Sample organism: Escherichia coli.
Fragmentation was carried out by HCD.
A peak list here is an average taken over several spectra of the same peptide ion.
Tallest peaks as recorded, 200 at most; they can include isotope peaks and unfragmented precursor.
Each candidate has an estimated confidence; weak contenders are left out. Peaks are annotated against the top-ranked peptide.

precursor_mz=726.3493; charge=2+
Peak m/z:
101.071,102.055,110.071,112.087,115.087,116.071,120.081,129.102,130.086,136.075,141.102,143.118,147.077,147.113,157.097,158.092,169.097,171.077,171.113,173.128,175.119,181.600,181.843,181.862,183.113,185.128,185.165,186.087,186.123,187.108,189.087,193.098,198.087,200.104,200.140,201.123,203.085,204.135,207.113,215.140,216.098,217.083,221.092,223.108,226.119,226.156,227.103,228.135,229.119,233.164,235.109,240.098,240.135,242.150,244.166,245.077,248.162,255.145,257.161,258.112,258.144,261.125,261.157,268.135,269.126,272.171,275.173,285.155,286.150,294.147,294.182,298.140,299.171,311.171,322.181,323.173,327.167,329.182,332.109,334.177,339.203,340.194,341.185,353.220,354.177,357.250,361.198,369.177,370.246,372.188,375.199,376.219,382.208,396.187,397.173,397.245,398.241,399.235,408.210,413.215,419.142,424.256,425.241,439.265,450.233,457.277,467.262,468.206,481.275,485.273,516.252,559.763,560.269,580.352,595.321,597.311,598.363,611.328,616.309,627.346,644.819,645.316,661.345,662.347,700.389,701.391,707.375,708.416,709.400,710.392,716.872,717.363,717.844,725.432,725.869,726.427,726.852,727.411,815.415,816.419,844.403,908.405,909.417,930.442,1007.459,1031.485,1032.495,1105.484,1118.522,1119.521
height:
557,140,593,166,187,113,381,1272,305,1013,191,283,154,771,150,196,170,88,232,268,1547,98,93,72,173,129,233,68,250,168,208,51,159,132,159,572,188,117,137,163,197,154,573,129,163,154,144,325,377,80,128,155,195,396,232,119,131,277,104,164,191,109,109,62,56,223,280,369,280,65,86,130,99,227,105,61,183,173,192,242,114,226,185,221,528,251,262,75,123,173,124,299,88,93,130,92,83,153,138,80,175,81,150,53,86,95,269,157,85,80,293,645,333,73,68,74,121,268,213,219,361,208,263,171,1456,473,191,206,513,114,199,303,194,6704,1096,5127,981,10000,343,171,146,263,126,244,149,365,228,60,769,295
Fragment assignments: 175.12: y1, 361.20: y2, 700.39: y5, 815.42: y6, 408.21: y6^2+, 930.44: y7, 1031.49: y8, 516.25: y8^2+, 1118.52: y9, 559.76: y9^2+, 616.31: y10^2+, 644.82: y11^2+, 221.09: b2, 334.18: b3, 158.09: y1-17, 203.09: b2-18, 193.10: a2, 717.84: p-17^2+, 240.14: internal GIS-18, 258.14: internal GIS, 332.11: internal TDD, 340.19: internal PNK, 419.14: internal STDD, 112.09: Imm-R-17, 136.08: Imm-Y, 560.27: y9^2+ 13C, 645.32: y11^2+ 13C, 701.39: y5 13C, 816.42: y6 13C, 1032.50: y8 13C, 1119.52: y9 13C
Top hit: YGISTDDPNKWR
Reliability: very strong, 99%
Not ruled out: none in contention
Modified residues: none | Calculated mass: 1450.6841 Da | Intensity explained: 21% | Cleavages seen: 9 of 11